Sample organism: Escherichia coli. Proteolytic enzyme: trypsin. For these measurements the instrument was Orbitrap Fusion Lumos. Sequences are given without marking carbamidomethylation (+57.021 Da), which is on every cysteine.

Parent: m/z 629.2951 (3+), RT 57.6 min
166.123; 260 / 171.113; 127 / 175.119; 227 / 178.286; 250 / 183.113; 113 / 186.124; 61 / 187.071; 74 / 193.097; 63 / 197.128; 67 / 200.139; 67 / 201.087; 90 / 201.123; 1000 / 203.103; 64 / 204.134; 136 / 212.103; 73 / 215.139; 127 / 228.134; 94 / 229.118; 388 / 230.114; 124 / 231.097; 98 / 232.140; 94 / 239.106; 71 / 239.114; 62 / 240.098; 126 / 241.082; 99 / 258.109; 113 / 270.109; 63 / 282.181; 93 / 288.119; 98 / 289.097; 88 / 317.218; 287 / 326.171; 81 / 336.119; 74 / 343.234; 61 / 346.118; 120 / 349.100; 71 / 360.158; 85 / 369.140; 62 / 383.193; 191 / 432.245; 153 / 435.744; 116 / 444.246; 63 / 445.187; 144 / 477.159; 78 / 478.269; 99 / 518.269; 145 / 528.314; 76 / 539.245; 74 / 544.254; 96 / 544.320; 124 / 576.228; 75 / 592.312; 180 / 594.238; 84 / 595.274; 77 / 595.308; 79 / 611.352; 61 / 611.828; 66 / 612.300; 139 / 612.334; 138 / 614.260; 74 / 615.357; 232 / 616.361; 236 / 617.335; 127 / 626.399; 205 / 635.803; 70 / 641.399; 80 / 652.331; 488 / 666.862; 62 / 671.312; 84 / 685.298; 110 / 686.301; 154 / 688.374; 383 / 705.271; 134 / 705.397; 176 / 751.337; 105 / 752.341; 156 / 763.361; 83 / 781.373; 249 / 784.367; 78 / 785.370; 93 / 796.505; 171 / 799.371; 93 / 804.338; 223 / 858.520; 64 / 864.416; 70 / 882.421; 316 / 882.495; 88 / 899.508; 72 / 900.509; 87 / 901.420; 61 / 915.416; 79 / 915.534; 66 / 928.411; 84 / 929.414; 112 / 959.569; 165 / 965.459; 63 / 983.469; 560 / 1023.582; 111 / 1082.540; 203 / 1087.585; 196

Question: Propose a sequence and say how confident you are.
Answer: DLMGCQVVTTEGYDLGK
Match probability: 99%

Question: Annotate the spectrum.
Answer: y2-H2O (186.124), a2 (201.123), y2 (204.134), b2 (229.118), TEG-H2O internal (270.109), TEG internal (288.119), y3 (317.218), GYD internal (336.119), GCQ internal (346.118), MGC internal (349.100), b3 (360.158), y4 (432.245), GCQV internal (445.187), MGCQ internal (477.159), y5 (595.308), y6 (652.331), b6 (705.271), y7-H2O (763.361), y7 (781.373), b7 (804.338), y8-H2O (864.416), y8 (882.421), y9-H2O (965.459), y9 (983.469), y10 (1082.540)

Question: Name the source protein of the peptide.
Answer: Ribosome maturation factor RimM (rimM, P0A7X8), residues 110 to 126.